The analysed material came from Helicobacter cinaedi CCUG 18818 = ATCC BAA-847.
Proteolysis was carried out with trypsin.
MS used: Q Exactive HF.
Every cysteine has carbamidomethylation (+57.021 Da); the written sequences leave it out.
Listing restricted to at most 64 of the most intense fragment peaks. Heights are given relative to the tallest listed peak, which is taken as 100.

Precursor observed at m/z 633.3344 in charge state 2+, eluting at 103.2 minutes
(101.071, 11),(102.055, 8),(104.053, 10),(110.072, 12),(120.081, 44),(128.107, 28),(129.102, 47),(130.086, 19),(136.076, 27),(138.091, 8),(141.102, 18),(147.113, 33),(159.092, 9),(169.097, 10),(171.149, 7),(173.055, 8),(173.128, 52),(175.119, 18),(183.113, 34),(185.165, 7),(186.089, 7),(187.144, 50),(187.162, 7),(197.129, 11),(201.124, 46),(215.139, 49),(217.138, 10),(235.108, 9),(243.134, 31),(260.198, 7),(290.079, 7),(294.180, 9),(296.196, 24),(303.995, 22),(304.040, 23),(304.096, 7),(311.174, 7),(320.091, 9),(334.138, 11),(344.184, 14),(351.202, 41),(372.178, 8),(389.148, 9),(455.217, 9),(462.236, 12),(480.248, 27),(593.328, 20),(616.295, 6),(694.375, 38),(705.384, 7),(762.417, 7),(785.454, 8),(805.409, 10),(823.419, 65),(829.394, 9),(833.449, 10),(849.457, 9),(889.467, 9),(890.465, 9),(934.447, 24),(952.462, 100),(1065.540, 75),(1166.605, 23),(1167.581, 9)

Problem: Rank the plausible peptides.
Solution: VTLEETLEGFK
Chance of being right: 99%

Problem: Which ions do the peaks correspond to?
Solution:
* 102.055 = imm. E
* 120.081 = imm. F
* 129.102 = y_1-H2O
* 130.086 = y_1-NH3
* 147.113 = y_1
* 173.128 = a_2
* 183.113 = b_2-H2O
* 187.144 = int TL-CO
* 197.129 = int TL-H2O
* 201.124 = b_2
* 215.139 = int TL
* 243.134 = int LE
* 294.180 = y_2
* 296.196 = b_3-H2O
* 334.138 = int EGF
* 344.184 = int TLE
* 351.202 = y_3
* 372.178 = int LEE
* 462.236 = y_4-H2O
* 480.248 = y_4
* 593.328 = y_5
* 694.375 = y_6
* 805.409 = y_7-H2O
* 823.419 = y_7
* 934.447 = y_8-H2O
* 952.462 = y_8
* 1065.540 = y_9
* 1166.605 = y_10

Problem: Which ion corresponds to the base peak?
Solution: m/z 952.462 is y_8: the last 8 residues (EETLEGFK), charge 1+.

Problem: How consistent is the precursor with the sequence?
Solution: The theoretical m/z is 633.3348, which gives an error of -0.7 ppm.

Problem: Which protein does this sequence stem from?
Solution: ATP synthase subunit beta (atpD, A0AAI8QH18), residues 422 to 432.